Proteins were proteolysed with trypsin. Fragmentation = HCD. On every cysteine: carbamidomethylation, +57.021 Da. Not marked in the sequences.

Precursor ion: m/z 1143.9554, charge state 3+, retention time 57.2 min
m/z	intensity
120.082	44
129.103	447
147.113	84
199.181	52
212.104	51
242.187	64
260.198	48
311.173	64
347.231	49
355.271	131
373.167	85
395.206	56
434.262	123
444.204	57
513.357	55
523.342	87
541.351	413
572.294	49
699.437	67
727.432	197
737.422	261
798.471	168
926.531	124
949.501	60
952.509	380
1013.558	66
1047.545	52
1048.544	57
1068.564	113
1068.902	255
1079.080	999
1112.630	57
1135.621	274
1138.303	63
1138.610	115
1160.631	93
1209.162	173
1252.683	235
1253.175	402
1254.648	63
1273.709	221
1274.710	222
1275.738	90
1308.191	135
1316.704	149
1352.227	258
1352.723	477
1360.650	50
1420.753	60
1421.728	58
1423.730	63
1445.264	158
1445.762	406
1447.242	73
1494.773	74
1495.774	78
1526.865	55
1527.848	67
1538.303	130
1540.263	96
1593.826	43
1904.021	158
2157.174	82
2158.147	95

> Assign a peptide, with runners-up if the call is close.
LLKWWAQSFLPGVPNVVAGFRNPDGFVSSLK (0.99)

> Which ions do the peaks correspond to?
120.082 [immonium F]; 129.103 [y1-H2O]; 147.113 [y1]; 199.181 [a2]; 212.104 [internal PN]; 242.187 [y2-H2O]; 260.198 [y2]; 311.173 [internal VPN]; 347.231 [y3]; 355.271 [b3]; 373.167 [internal WW]; 434.262 [y4]; 444.204 [internal WWA]; 513.357 [a4]; 523.342 [b4-H2O]; 541.351 [b4]; 699.437 [a5]; 727.432 [b5]; 737.422 [y7]; 798.471 [b6]; 926.531 [b7]; 949.501 [y9]; 952.509 [y18(2+)]; 1013.558 [b8]; 1068.564 [y29(3+)]; 1068.902 [y29(3+) 13C]; 1079.080 [y21(2+)]; 1135.621 [y22(2+)]; 1160.631 [b9]; 1209.162 [y23(2+)]; 1252.683 [y24(2+)]; 1253.175 [y24(2+) 13C]; 1273.709 [b10]; 1274.710 [b10 13C]; 1308.191 [y25-NH3(2+)]; 1316.704 [y25(2+)]; 1352.227 [y26(2+)]; 1352.723 [y26(2+) 13C]; 1423.730 [y13]; 1445.264 [y27(2+)]; 1445.762 [y27(2+) 13C]; 1494.773 [y14]; 1495.774 [y14 13C]; 1526.865 [b13]; 1538.303 [y28(2+)]; 1593.826 [y15]; 1904.021 [y18]; 2157.174 [y21]